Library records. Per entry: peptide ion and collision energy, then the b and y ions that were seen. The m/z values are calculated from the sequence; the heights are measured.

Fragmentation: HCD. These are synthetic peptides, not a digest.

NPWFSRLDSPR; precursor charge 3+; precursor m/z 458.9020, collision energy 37
m/z 175.119 intensiteit 180 y1+
m/z 212.103 intensiteit 10 b2+
m/z 272.172 intensiteit 70 y2+
m/z 359.204 intensiteit 450 y3+
m/z 372.212 intensiteit 30 y6++
m/z 415.728 intensiteit 200 y7++
m/z 474.231 intensiteit 80 y4+
m/z 489.262 intensiteit 1000 y8++
m/z 582.301 intensiteit 380 y9++
m/z 587.315 intensiteit 90 y5+
m/z 630.828 intensiteit 40 y10++
m/z 788.384 intensiteit 30 b6+

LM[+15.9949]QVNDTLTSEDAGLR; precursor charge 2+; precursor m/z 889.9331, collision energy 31
m/z 175.119 intensiteit 190 y1+
m/z 261.127 intensiteit 476 b2+
m/z 345.224 intensiteit 95 y3+
m/z 389.185 intensiteit 476 b3+
m/z 416.262 intensiteit 381 y4+
m/z 488.254 intensiteit 95 b4+
m/z 531.289 intensiteit 95 y5+
m/z 660.331 intensiteit 95 y6+
m/z 747.363 intensiteit 333 y7+
m/z 818.371 intensiteit 48 b7+
m/z 848.411 intensiteit 571 y8+
m/z 961.495 intensiteit 333 y9+
m/z 1062.543 intensiteit 428 y10+
m/z 1177.570 intensiteit 333 y11+
m/z 1291.612 intensiteit 1000 y12+
m/z 1390.681 intensiteit 286 y13+
m/z 1518.740 intensiteit 238 y14+

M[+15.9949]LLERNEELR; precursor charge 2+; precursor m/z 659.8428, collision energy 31
m/z 175.119 intensiteit 80 y1+
m/z 261.127 intensiteit 20 b2+
m/z 288.203 intensiteit 250 y2+
m/z 374.211 intensiteit 10 b3+
m/z 408.720 intensiteit 50 y6++
m/z 417.246 intensiteit 30 y3+
m/z 586.325 intensiteit 20 y9++
m/z 659.354 intensiteit 120 b5+
m/z 660.331 intensiteit 1000 y5+
m/z 902.440 intensiteit 20 b7+
m/z 1031.483 intensiteit 90 b8+
m/z 1144.567 intensiteit 20 b9+